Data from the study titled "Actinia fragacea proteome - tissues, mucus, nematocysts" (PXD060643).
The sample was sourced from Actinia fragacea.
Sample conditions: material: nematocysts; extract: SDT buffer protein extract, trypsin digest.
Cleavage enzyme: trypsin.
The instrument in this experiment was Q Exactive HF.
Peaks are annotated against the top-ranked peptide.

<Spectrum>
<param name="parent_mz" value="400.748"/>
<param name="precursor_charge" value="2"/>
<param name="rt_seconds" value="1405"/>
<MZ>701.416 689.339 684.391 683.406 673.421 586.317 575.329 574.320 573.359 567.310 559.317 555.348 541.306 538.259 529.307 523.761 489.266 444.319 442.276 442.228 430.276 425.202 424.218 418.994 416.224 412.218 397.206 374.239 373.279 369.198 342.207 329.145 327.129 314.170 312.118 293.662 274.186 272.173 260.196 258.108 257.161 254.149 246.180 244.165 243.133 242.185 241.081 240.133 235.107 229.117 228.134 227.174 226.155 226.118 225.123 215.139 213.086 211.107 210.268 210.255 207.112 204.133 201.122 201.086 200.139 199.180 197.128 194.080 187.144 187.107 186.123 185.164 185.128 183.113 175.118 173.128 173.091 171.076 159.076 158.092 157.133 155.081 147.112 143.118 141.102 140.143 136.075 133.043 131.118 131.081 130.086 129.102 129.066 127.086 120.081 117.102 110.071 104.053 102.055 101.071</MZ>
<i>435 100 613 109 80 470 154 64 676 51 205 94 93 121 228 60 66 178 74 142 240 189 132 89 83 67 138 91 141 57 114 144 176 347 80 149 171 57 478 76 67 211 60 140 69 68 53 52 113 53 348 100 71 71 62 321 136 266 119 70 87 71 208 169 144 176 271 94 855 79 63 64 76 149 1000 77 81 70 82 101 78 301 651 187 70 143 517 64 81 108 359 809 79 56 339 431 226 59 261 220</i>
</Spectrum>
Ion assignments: y1 147.112, y2 260.196, y3 373.279, y4 444.319, y5 573.359, y6 701.416, b2 228.134, y1-H2O 129.102, y1-NH3 130.086, y2-H2O 242.185, y5-H2O 555.348, y6-H2O 683.406, y6-NH3 684.391, y6-H2O++ 342.207, b2-NH3 211.107, a2 200.139, int(EAL) 314.170, int(QEA) 329.145, int(QEAL) 442.228, Q immonium 101.071, E immonium 102.055
Sequence: VQEALLK (high, 99%)
Modified residues: none
Elemental formula: C36H65N9O11
Explained intensity: 36%
Backbone bonds with an ion: 6 of 6
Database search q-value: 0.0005
Source protein: Hypoxia up-regulated protein 1 (LOC116287920, A0A6P8H4W9)
Residues: 192-198
Order not shown by the fragments: none